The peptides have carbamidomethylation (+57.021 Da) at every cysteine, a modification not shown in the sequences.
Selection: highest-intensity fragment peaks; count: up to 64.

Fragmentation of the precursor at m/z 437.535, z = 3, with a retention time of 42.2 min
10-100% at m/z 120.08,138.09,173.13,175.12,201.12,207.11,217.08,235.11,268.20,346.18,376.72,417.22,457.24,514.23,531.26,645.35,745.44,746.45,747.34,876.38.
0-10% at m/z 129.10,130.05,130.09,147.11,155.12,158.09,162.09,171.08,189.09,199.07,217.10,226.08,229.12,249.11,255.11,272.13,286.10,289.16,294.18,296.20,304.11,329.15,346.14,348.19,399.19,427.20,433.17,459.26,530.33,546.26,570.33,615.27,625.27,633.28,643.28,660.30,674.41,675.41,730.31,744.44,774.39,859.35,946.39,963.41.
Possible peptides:
- SLFSESENAGNR (very high)
Modified residues: none; Formula: C53H83N17O22; Calculated monoisotopic mass: 1309.5899 Da; Bond coverage: 10 of 11; Source protein: Ammonia monooxygenase subunit B (amoB, A0A060HVN7); Position in protein: 79-90; Organism: Nitrososphaera viennensis; Neutral mass: 1309.583 Da; Termini: one end was not made by the enzyme; Order not shown by the fragments: S1-L2
Marked peaks:
immonium F	120.08
y1-NH3	158.09
a2	173.13
y1	175.12
int. SE-CO	189.09
int. SE-H2O	199.07
b2	201.12
int. FS-CO	207.11
int. SE	217.08
int. FS-H2O	217.10
int. FS	235.11
y2-NH3	272.13
int. SES-H2O	286.10
y2	289.16
int. SES	304.11
y3-NH3	329.15
y3	346.18
b3	348.19
y4	417.22
y5-NH3	514.23
y5	531.26
b5-H2O	546.26
b6-H2O	633.28
y6-NH3	643.28
y6	660.30
y7-NH3	730.31
y7	747.34
y8-NH3	859.35
y8	876.38
y9-NH3	946.39
y9	963.41

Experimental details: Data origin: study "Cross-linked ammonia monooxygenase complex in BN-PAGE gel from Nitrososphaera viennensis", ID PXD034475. Source organism: Nitrososphaera viennensis EN76. Sample details: strain: EN76; material: membrane protein complex (ammonia monooxygenase band); treatment: DSSO cross-linking; medium: freshwater medium with ammonium chloride and pyruvate, continuous culture; extract: DDM membrane extract, BN-PAGE band 7. Peptides were generated by digestion with trypsin. Spectra were acquired by HCD fragmentation; the instrument was Q Exactive HF.